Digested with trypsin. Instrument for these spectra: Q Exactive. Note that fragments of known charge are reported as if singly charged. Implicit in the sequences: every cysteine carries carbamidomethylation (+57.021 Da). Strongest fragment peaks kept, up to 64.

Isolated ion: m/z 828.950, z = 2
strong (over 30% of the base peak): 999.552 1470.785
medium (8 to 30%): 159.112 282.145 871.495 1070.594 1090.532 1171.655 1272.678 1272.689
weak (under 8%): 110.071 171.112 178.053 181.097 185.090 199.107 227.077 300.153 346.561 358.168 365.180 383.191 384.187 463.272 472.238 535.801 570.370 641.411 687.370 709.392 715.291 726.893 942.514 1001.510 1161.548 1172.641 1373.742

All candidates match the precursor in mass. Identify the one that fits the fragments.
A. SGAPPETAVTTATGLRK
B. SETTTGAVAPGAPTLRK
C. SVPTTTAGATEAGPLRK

Final answer: C, SVPTTTAGATEAGPLRK.

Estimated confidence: 99%
Peak identities:
570.370  y(5)
641.411  y(6) +A
871.495  y(8) +TE
999.552  y(10) +GA
1070.594  y(11) +A
535.801  y(11)++
1171.655  y(12) +T
1272.689  y(13) +T
1373.742  y(14) +T
687.370  y(14)++
1470.785  y(15) +P
726.893  y(15)-H2O++
159.112  a(2)
171.112  internal PT-CO
181.097  internal PT-H2O
199.107  internal PT
282.145  internal PTT-H2O
300.153  internal PTT
472.238  internal PTTTA